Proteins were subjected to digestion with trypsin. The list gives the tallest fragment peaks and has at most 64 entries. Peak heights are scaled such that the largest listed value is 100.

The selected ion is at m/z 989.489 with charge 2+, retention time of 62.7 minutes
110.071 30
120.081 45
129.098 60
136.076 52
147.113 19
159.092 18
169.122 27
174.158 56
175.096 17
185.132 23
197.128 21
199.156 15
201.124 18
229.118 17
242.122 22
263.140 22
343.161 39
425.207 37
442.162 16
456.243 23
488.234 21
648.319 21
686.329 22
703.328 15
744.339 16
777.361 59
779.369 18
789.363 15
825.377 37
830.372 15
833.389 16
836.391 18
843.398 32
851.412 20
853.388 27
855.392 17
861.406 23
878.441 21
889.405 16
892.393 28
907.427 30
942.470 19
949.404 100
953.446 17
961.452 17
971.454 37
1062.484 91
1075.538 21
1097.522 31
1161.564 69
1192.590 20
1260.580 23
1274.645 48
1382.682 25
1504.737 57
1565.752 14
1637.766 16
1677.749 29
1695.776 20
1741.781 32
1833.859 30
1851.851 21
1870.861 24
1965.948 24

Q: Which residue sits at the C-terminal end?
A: The residue is arginine (R).

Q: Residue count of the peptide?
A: 17 amino acid residues.

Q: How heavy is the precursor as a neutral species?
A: Neutral mass = 2 × (m/z − 1.00728) = 1976.963 Da.

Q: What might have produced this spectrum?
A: TSATITELVIGN(+0.98)EYYFR
Est. probability: 0.99

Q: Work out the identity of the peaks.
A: y7 at 949.404; y8 at 1062.484; y9 at 1161.564; y5 at 777.361; y12 at 1504.737; imm(Y) at 136.076; y10 at 1274.645; imm(F) at 120.081; b4-H2O at 343.161; y6 at 892.393; b5-H2O at 456.243; b7-H2O at 686.329; y4 at 648.319; y14-NH3 2+ at 851.412

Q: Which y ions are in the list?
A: y4, y5, y6, y7, y8, y9, y10 and y12.

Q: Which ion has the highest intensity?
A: Ion: y7. m/z: 949.404. Corresponds to the last 7 residues (GNEYYFR), charge 1+.